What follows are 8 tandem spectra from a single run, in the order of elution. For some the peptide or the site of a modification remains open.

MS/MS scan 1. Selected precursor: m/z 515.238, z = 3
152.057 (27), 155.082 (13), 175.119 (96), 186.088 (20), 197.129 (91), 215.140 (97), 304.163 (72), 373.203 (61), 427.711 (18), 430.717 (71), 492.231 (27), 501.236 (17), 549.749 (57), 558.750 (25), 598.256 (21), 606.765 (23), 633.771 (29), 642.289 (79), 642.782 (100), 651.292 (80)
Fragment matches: -
Call: no peptide assigned

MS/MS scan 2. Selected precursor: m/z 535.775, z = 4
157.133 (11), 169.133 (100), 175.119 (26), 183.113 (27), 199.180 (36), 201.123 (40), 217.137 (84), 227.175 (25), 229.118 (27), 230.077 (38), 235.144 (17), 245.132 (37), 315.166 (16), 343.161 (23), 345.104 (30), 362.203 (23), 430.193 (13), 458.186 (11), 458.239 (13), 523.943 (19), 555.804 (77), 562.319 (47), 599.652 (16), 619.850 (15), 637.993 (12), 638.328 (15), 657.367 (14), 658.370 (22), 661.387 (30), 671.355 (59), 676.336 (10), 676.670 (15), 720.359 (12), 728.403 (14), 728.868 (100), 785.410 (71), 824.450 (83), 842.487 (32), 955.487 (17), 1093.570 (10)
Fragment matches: -
Call: no peptide assigned

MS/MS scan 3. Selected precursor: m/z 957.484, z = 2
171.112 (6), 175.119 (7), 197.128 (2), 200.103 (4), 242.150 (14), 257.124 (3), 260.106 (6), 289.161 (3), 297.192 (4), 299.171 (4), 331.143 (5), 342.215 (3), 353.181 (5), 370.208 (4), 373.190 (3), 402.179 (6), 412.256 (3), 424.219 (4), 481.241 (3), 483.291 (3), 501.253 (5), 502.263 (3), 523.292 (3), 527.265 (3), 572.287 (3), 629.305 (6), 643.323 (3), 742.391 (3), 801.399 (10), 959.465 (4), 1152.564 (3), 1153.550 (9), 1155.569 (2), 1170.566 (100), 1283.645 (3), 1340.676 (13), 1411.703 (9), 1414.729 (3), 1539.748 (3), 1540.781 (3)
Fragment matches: -
Call: unidentified
Several fragments fit a peptide of similar m/z: VAAMQAGIPNGTPAMNVNR (2+), giving 171.112 = b2, 175.119 = y1, 242.150 = b3, 289.161 = y2, 373.190 = b4, 501.253 = b5, 572.287 = b6, 629.305 = b7, 742.391 = b8, 801.399 = y7, 1170.566 = y11, 1283.645 = y12, 1340.676 = y13, 1411.703 = y14

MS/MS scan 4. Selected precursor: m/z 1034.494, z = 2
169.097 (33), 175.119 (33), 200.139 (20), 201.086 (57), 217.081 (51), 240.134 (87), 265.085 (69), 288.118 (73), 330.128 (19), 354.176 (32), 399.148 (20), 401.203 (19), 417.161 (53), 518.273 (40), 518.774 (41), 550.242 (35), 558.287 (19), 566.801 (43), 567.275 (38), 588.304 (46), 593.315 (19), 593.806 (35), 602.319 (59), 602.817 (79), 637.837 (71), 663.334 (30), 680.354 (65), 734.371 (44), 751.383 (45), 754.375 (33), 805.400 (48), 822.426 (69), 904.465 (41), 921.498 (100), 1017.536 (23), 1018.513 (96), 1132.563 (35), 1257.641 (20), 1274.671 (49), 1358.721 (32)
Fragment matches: -
Call: none found

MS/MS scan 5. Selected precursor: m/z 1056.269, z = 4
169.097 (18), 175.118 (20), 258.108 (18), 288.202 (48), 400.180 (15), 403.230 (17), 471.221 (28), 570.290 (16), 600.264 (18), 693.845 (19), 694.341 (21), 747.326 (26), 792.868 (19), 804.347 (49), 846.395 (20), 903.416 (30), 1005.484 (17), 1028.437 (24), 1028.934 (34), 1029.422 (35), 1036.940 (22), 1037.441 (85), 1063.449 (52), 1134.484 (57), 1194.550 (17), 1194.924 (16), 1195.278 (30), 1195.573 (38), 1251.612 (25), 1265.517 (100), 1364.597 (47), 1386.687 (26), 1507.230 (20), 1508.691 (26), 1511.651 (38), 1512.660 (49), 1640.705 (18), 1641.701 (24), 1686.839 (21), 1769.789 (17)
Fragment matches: -
Call: unidentified

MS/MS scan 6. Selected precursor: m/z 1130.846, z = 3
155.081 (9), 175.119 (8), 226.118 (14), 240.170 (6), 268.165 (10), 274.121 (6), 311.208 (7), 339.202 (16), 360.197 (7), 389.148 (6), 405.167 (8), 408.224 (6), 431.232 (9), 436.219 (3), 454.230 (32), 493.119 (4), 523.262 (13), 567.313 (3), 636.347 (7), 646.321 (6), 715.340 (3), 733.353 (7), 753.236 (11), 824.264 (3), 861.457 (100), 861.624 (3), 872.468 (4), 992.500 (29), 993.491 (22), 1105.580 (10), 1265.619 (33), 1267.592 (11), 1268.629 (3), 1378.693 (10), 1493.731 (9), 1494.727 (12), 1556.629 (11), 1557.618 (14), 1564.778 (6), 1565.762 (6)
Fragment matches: -
Call: unknown
Several fragments fit a peptide of similar m/z: LAGFEQSPYC(cam)C(cam)GDAPGLADIC(cam)LMPQIYNAR (3+), giving 175.119 = y1, 360.197 = y3, 523.262 = y4, 636.347 = y5, 646.321 = b6, 733.353 = b7, 861.457 = y7, 992.500 = y8, 1105.580 = y9, 1265.619 = y10, 1378.693 = y11, 1493.731 = y12

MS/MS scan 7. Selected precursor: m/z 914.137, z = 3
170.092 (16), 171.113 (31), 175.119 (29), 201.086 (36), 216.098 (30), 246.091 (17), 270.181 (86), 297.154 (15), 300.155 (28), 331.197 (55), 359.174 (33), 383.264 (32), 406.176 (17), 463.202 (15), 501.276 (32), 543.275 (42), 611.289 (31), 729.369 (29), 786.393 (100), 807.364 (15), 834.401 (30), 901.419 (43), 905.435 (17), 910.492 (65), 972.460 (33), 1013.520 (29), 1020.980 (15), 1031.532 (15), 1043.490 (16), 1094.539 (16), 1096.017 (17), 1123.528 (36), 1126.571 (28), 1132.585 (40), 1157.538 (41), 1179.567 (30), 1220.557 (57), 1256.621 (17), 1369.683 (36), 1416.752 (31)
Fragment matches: -
Call: not identified

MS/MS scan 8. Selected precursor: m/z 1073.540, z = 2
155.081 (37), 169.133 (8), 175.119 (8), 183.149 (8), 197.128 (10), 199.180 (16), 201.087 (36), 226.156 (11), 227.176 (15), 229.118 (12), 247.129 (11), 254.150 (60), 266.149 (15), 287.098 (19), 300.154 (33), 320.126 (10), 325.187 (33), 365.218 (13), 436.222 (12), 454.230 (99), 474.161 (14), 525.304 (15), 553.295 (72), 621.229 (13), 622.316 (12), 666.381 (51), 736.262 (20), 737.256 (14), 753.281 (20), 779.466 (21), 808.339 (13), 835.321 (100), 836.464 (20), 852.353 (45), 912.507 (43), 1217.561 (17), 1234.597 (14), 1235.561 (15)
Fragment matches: -
Call: unidentified

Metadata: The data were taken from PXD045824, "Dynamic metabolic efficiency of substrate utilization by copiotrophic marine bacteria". Species in the dataset: Alteromonas macleodii and Ruegeria pomeroyi DSS-3. The sample: strain: DSS-3; material: cells; medium: acetate. Protein digestion was performed with trypsin. The data come from Orbitrap Fusion.